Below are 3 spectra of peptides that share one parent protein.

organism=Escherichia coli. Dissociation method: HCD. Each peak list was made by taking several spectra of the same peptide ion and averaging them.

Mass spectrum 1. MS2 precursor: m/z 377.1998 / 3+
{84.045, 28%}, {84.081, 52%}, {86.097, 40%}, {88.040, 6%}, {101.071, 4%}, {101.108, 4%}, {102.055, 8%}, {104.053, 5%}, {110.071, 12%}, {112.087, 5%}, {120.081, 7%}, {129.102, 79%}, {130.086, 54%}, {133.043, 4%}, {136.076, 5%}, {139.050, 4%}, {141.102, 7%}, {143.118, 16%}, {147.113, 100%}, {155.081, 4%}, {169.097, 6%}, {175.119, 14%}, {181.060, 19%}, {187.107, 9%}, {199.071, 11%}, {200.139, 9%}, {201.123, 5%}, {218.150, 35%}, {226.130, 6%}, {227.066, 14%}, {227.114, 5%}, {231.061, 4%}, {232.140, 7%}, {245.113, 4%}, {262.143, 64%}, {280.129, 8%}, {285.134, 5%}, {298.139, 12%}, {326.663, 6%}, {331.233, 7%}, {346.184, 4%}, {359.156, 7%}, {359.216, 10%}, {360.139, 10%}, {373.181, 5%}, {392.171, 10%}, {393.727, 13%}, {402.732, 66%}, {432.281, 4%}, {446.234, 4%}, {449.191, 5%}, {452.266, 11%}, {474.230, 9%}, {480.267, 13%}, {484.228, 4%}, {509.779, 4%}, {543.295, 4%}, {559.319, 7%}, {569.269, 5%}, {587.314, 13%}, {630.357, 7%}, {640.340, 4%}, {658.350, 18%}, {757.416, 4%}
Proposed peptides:
* E[Glu->pyro-Glu]DVSRETIAK	confident, 99%
Identified fragments: y_1 147.113 | y_2 218.150 | y_3 331.233 | y_4 432.281 | y_6²⁺ 359.216 | y_7²⁺ 402.732 | y_8²⁺ 452.266 | y_9²⁺ 509.779 | b_2 227.066 | b_5 569.269 | b_5²⁺ 285.134 | y_1-H2O 129.102 | y_1-NH3 130.086 | y_2-H2O 200.139 | y_2-NH3 201.123 | y_7-H2O²⁺ 393.727 | a_1 84.045 | a_2 199.071 | a_3 298.139 | internal VS-H2O 169.097 | internal VS 187.107 | internal SRE 373.181 | internal SRET 474.230 | imm K-NH3 84.081 | imm L/I 86.097 | imm D 88.040 | imm K 101.108 | imm E 102.055 | imm R-NH3 112.087

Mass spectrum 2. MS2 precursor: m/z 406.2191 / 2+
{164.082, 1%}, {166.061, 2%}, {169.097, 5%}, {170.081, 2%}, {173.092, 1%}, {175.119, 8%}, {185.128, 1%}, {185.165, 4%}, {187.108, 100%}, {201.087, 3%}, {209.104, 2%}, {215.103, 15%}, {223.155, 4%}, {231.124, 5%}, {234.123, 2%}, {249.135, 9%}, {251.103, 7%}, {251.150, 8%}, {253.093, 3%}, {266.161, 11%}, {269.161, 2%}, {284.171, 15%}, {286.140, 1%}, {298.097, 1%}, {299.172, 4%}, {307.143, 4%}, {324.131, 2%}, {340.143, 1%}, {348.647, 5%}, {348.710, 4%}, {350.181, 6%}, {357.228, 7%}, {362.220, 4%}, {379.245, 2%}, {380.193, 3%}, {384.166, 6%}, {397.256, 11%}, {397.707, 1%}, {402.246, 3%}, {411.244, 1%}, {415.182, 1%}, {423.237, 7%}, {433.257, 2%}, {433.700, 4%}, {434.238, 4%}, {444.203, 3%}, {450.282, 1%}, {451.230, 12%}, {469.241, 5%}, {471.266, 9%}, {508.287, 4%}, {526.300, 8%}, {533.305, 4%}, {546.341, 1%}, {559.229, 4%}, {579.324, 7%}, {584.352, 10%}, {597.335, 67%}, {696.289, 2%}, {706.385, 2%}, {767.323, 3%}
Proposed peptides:
* DVAELHK	confident, 99%
Identified fragments: y_2 284.171 | y_3 397.256 | y_4 526.300 | y_5 597.335 | y_5²⁺ 299.172 | y_6²⁺ 348.710 | b_2 215.103 | b_3 286.140 | b_4 415.182 | y_2-H2O 266.161 | y_3-H2O 379.245 | y_4-H2O 508.287 | y_5-H2O 579.324 | a_2 187.108 | precursor-NH3²⁺ 397.707 | internal AE-CO 173.092 | internal AE 201.087 | internal LH-CO 223.155 | internal LH 251.150 | internal ELH 380.193 | internal AELH 451.230

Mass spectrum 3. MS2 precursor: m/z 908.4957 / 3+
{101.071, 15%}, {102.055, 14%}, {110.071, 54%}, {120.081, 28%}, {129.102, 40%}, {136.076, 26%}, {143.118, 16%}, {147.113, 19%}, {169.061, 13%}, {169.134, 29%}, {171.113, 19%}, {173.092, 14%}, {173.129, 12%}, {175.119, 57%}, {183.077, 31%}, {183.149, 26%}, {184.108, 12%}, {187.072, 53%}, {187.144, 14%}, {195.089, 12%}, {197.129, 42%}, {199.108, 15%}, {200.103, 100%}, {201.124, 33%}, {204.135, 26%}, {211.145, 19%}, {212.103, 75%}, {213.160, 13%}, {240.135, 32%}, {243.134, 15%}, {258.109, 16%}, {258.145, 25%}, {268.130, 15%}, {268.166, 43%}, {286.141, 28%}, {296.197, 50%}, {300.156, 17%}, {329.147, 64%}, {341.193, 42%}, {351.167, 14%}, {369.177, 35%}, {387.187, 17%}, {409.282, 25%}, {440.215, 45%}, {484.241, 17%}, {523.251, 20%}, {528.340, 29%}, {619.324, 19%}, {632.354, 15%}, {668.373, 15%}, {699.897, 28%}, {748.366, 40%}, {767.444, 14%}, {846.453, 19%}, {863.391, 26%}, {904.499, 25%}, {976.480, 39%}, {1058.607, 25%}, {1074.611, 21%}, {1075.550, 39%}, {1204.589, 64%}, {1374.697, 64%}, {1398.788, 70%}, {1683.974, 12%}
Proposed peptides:
* EGVTPNLDTITALPVQGLHVDLVHGK	confident, 99%
Identified fragments: y_1 147.113 | y_2 204.135 | y_3 341.193 | y_6 668.373 | y_7 767.444 | y_8 904.499 | y_10 1074.611 | y_13 1398.788 | y_13²⁺ 699.897 | b_2 187.072 | b_3 286.141 | b_4 387.187 | b_5 484.241 | y_1-H2O 129.102 | b_2-H2O 169.061 | b_3-H2O 268.130 | b_4-H2O 369.177 | a_1 102.055 | a_3 258.145 | internal PNLD 440.215 | internal PVQGLH 632.354 | imm Q 101.071 | imm H 110.071

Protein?
5-methyltetrahydropteroyltriglutamate--homocysteine methyltransferase (metE, P25665).

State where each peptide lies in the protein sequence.
EGVTPNLDTITALPVQGLHVDLVHGK (245-270), DVAELHK (272-278), EDVSRETIAK (566-575).

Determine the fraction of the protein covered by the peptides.
6% of the protein: 43 of 753 residues.